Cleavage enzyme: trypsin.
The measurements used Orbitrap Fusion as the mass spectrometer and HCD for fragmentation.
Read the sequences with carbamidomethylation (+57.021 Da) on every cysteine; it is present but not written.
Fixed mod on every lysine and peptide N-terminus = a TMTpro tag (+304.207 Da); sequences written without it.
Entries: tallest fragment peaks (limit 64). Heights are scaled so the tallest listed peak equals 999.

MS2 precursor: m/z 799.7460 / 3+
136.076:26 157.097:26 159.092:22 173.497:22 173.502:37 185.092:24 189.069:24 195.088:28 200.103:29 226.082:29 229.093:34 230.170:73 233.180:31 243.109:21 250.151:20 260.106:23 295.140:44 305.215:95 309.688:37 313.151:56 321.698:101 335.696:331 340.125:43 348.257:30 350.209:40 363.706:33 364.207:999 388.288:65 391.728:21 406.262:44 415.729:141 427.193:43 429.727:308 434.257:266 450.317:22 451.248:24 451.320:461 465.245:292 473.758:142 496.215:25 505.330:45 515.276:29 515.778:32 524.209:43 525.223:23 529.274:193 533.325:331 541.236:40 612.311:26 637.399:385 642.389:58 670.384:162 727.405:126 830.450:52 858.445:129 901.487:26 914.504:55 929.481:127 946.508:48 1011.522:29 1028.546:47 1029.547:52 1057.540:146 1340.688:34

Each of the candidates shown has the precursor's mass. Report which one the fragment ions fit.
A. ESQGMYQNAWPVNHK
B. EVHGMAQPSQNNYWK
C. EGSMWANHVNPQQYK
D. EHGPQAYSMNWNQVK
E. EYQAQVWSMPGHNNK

B, that is, EVHGMAQPSQNNYWK.

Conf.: almost certain
Peaks accounted for: immonium Y (136.076); internal PS-CO (157.097); immonium W (159.092); internal PS (185.092); internal GM (189.069); internal HG (195.088); internal AQ (200.103); internal NN (229.093); internal QN (243.109); internal GMA (260.106); internal QPS-H2O (295.140); cleaved tag (305.215); internal QPS (313.151); b3++ (335.696); b4++ (364.207); a1 (406.262); internal PSQN (427.193); b5++ (429.727); b1 (434.257); y1 (451.320); b6++ (465.245); a2 (505.330); b7++ (529.274); b2 (533.325); internal PSQNN (541.236); b9-H2O++ (612.311); y2 (637.399); a3 (642.389); b3 (670.384); b4 (727.405); a5 (830.450); b5 (858.445); a6 (901.487); y4 (914.504); b6 (929.481); y5-NH3 (1011.522); y5 (1028.546); a7 (1029.547); b7 (1057.540); y8 (1340.688)